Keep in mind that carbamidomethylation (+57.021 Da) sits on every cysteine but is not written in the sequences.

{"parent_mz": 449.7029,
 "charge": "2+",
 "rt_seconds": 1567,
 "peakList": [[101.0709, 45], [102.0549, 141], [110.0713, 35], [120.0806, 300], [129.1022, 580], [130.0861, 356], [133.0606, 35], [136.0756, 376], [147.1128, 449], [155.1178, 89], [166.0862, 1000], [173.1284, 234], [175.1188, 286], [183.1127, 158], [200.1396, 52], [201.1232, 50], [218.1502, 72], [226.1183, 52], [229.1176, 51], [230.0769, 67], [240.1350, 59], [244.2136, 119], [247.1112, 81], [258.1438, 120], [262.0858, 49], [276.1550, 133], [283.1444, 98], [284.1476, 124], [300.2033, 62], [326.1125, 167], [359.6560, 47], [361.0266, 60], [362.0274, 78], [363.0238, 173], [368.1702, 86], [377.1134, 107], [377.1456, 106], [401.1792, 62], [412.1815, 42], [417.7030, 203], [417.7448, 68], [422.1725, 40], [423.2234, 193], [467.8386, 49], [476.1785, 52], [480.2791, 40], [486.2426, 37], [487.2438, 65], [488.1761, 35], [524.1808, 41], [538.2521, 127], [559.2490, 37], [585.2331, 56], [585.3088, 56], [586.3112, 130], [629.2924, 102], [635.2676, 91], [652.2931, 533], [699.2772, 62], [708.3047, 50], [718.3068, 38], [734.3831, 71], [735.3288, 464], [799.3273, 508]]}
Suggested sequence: VM(ox)NDFEK
Certainty: 0.99
Lower-ranked matches: none found
Mods: oxidation on M2; Precursor mass error: +1.1 ppm; Share of listed intensity explained: 52%; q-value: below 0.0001; Source protein: SNF7 family protein (EHI_194400, C4LZV3); Organism: Entamoeba histolytica; Measured neutral mass: 897.391 Da
Fragment matches: 102.0549 (immonium E) | 120.0806 (immonium F) | 129.1022 (y1-H2O) | 130.0861 (y1-NH3) | 147.1128 (y1) | 183.1127 (b2-CH4SO) | 247.1112 (b2) | 258.1438 (y2-H2O) | 276.1550 (y2) | 377.1134 (internal M(ox)ND) | 377.1456 (internal NDF) | 412.1815 (b4-CH4SO) | 417.7030 (precursor-CH4SO++) | 423.2234 (y3) | 476.1785 (b4) | 524.1808 (internal M(ox)NDF) | 538.2521 (y4) | 559.2490 (b5-CH4SO) | 635.2676 (y5-NH3) | 652.2931 (y5) | 735.3288 (y6-CH4SO) | 799.3273 (y6)

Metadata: The specimen is from Entamoeba histolytica HM-1:IMSS. Sample conditions: strain: HM-1:IMSS; material: trophozoites; genotype: HA-EhRacM overexpression; treatment: DSP crosslinking; medium: BIS medium; extract: anti-HA co-immunoprecipitation eluate. Proteins were proteolysed with trypsin. Note that the instrument was Orbitrap Fusion Lumos.